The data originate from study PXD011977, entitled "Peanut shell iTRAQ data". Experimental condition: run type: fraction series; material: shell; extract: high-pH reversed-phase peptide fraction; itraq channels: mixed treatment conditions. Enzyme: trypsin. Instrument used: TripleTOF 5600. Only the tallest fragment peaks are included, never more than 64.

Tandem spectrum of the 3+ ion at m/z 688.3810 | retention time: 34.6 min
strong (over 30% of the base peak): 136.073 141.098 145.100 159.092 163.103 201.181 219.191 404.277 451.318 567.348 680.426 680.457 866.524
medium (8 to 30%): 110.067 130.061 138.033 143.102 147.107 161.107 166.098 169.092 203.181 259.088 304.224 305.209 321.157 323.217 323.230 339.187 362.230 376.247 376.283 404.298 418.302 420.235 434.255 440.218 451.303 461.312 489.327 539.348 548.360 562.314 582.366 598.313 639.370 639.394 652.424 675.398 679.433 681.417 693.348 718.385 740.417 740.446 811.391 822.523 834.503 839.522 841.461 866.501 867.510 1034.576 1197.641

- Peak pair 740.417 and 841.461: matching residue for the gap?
  The distance between the peaks is 101.044, which fits the residue mass of threonine (T), 101.048.

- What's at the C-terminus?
  Lysine, K.

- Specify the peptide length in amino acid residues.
  Its length is 13 residues.

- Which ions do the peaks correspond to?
  m/z 136.073: immonium Y
m/z 159.092: immonium W
m/z 305.209: cleaved tag
m/z 376.283: a_1
m/z 404.277: b_1
m/z 451.318: y_1
m/z 539.348: a_2
m/z 567.348: b_2
m/z 582.366: y_2
m/z 639.370: y_3
m/z 652.424: a_3
m/z 680.426: b_3
m/z 740.417: y_4
m/z 841.461: y_5
m/z 866.501: b_4
m/z 1034.576: b_6
m/z 1197.641: y_9

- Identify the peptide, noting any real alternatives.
  (itraq8)-VYLWPASTTTGMK(itraq8) [firm, 99%]

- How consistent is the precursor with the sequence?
  The m/z should be 688.3867 in theory, so the error is -8.3 ppm.

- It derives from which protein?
  S5 DRBM domain-containing protein (Ahy_A04g020076, A0A445DH39), residues 492 to 504 (not unique: other genes encoding it, 1).

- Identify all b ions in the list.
  b1, b2, b3, b4 and b6.